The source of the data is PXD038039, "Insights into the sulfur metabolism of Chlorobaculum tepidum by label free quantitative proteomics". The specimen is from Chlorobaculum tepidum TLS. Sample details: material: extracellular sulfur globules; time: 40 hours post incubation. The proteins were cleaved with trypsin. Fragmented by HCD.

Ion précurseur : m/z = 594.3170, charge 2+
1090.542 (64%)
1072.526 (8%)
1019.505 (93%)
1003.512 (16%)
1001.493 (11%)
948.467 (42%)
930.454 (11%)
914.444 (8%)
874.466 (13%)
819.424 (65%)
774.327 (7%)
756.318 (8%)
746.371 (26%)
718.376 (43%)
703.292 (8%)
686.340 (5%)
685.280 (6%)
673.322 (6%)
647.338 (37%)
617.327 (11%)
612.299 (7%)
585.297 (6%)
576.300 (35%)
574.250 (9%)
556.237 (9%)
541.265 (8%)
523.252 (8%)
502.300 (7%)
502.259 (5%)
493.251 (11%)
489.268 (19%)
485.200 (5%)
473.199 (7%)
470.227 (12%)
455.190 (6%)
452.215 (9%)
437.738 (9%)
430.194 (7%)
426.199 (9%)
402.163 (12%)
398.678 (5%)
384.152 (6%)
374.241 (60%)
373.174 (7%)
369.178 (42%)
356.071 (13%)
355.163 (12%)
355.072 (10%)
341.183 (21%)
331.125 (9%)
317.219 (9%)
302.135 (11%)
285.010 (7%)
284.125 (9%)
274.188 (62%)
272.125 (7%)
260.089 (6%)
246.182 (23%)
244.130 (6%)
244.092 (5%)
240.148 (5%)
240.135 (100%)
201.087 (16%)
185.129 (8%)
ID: LAEKEDLDVR, probability 99%
Elemental formula: C50H86N14O19 | Mass error: +0.1 ppm | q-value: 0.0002 | Organism: Chlorobaculum tepidum | Measured neutral mass: 1186.619 Da
Identified fragments: b2+ 185.129, y2+ 274.188, y7++ 437.738, y8-H2O++ 493.251, y8++ 502.259, y4+ 502.300, y5+ 617.327, b6+ 686.340, y6+ 746.371, y7+ 874.466, b8+ 914.444, y8+ 1003.512